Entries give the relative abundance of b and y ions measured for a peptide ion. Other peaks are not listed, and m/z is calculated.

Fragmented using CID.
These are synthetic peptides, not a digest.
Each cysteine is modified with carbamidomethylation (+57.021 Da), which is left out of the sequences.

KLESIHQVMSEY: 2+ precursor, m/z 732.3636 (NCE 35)
242.186 1 b2+
311.124 3 y2+
371.229 4 b3+
398.156 8 y3+
418.735 4 b7++
447.195 3 y7++
458.261 1 b4+
468.269 11 b8++
503.737 1 y8++
529.196 12 y4+
533.789 19 b9++
547.253 2 y9++
571.345 16 b5+
577.305 15 b10++
628.265 18 y5+
641.827 100 b11++
668.316 2 y11++
708.404 22 b6+
756.323 7 y6+
836.462 19 b7+
893.382 28 y7+
935.531 39 b8+
1006.466 3 y8+
1066.571 37 b9+
1093.498 7 y9+
1153.603 11 b10+
1222.541 6 y10+
1282.646 1 b11+
1335.625 6 y11+

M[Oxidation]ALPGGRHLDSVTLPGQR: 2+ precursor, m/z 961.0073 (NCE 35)
303.178 1 y2+
332.164 1 b3+
360.199 1 y3+
429.217 1 b4+
457.252 9 y4+
475.255 1 b9++
486.238 1 b5+
543.260 1 b6+
543.301 1 y10++
570.336 4 y5+
576.285 1 b11++
671.383 3 y6+
676.343 2 b13++
689.881 2 y12++
699.361 4 b7+
718.392 2 y13++
770.452 3 y7+
781.411 5 b15++
795.429 8 y15++
836.420 2 b8+
851.971 5 y16++
857.484 100 y8+
873.951 5 b17++
887.490 35 y17++
949.504 5 b9+
972.511 4 y9+
1064.531 51 b10+
1085.595 3 y10+
1151.563 2 b11+
1222.654 8 y11+
1250.631 2 b12+
1351.679 2 b13+
1378.755 1 y12+
1435.776 1 y13+
1464.763 7 b14+
1492.798 1 y14+
1561.816 1 b15+
1589.851 1 y15+
1618.837 1 b16+
1746.896 4 b17+
1773.972 1 y17+

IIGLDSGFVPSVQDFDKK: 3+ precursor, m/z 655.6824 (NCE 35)
195.621 1 y3++
227.175 4 b2+
269.155 1 y4++
275.208 1 y2+
284.197 2 b3+
326.669 1 y5++
390.235 1 y3+
390.698 1 y6++
397.281 1 b4+
440.232 1 y7++
483.748 1 y8++
512.308 1 b5+
532.275 2 y9++
537.303 1 y4+
581.809 1 y10++
599.340 1 b6+
683.854 1 y12++
727.370 5 y13++
780.389 1 y6+
784.883 15 y14++
803.430 1 b8+
841.425 1 y15++
869.936 100 y16++
879.457 1 y7+
902.498 1 b9+
909.967 1 b17++
926.478 4 y17++
966.489 1 y8+
999.551 1 b10+
1063.542 2 y9+
1086.583 1 b11+
1162.610 1 y10+
1185.651 1 b12+
1309.679 1 y11+
1313.710 1 b13+
1453.732 1 y13+